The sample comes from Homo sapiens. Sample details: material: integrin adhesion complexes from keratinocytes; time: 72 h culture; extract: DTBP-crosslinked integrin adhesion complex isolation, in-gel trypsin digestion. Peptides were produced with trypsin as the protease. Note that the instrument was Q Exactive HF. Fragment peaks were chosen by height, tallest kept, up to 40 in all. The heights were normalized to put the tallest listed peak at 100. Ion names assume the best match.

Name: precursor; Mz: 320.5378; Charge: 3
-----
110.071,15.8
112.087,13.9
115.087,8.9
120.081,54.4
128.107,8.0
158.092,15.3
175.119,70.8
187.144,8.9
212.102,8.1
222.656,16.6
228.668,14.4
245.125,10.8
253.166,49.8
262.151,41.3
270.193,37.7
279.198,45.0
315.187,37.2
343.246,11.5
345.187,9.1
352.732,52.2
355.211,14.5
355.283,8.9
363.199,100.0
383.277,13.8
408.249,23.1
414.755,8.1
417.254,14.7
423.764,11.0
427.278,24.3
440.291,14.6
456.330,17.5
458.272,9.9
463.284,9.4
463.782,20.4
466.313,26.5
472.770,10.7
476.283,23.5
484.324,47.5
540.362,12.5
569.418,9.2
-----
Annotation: 175.119 y1, 262.151 y2, 363.199 y3, 476.283 y4, 423.764 y7 2+, 270.193 b2, 383.277 b3, 484.324 b4, 158.092 y1-NH3, 245.125 y2-NH3, 345.187 y3-H2O, 458.272 y4-H2O, 414.755 y7-H2O 2+, 253.166 b2-NH3, 466.313 b4-H2O, 355.283 a3, 456.330 a4, 112.087 Imm-R-NH3
Rank 1: IRITLTSR (prob. 99%)
Molecular formula: C41H78N14O12
Monoisotopic mass: 958.5924 Da
Precursor mass error: -0.8 ppm
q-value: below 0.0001